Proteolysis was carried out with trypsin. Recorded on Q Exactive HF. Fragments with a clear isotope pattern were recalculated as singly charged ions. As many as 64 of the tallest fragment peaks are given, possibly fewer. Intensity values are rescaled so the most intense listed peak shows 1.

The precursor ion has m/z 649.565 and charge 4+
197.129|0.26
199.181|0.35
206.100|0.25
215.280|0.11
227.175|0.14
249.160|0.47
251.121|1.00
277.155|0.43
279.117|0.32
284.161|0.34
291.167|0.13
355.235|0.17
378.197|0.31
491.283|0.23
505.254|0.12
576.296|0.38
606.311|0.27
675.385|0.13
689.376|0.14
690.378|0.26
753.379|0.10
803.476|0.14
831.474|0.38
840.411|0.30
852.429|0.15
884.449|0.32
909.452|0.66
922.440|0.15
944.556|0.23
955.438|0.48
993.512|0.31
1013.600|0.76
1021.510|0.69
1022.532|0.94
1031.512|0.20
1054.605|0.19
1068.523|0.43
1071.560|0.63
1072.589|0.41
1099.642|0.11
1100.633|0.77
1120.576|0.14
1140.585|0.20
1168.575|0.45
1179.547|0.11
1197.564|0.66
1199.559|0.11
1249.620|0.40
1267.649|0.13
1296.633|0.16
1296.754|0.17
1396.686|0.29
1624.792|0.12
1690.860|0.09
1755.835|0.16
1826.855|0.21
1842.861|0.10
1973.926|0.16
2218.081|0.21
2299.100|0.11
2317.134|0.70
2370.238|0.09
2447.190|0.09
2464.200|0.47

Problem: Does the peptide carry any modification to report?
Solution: No, none.

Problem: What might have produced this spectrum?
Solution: MFVIDRIDGDHVELDSFDISGSK [0.99]

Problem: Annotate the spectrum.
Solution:
- 251.12: a2
- 2317.13: y21
- 1197.56: y11
- 955.44: y9
- 2464.20: y22
- 1068.52: y10
- 279.12: b2
- 378.20: y4
- 840.41: y8
- 606.31: y6
- 491.28: y5
- 1296.63: y12
- 1755.84: b15
- 291.17: y3
- 1179.55: y11-18
- 753.38: y7
- 1842.86: b16
- 2447.19: y22-17

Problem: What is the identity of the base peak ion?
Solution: m/z 251.121 corresponds to a2, i.e. the first 2 residues (MF), charge 1+, minus CO.

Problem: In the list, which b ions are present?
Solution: b2, b15 and b16.

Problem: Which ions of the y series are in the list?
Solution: y3, y4, y5, y6, y7, y8, y9, y10, y11, y12, y21 and y22.